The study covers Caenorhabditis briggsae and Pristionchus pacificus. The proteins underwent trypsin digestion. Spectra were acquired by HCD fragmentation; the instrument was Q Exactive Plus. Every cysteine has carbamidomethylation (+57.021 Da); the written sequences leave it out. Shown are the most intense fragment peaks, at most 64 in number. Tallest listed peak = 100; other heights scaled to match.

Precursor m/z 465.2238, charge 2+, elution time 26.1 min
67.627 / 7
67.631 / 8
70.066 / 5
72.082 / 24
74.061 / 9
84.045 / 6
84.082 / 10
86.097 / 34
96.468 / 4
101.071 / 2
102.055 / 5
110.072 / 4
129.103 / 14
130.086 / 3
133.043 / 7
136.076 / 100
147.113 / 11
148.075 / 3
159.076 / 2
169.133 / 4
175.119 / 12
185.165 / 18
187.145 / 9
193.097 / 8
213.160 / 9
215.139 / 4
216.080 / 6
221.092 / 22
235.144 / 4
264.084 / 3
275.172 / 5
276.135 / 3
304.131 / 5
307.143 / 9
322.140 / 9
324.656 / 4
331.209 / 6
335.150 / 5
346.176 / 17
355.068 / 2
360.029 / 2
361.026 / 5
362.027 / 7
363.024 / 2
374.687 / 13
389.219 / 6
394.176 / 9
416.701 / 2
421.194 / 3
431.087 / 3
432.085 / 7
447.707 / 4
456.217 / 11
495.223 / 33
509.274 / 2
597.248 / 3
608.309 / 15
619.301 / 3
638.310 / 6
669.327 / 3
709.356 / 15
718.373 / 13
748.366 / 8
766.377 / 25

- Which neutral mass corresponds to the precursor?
  Neutral mass: 928.433 Da; formula: (m/z − 1.00728) × 2.

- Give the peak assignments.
  74.061	immonium T
84.082	immonium K-NH3
86.097	immonium L/I
129.103	y1-H2O
130.086	y1-NH3
133.043	immonium C(cam)
136.076	immonium Y
147.113	y1
159.076	internal-GT
187.145	internal-TI-CO
193.097	a2
215.139	internal-TI
221.092	b2
304.131	b3-H2O
307.143	y2
322.140	b3
346.176	y6-H2O²⁺
374.687	y7-H2O²⁺
394.176	y3
456.217	prec-H2O²⁺
495.223	y4
608.309	y5
709.356	y6
748.366	y7-H2O
766.377	y7

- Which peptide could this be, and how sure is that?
  YGTITSCK
How sure: 99%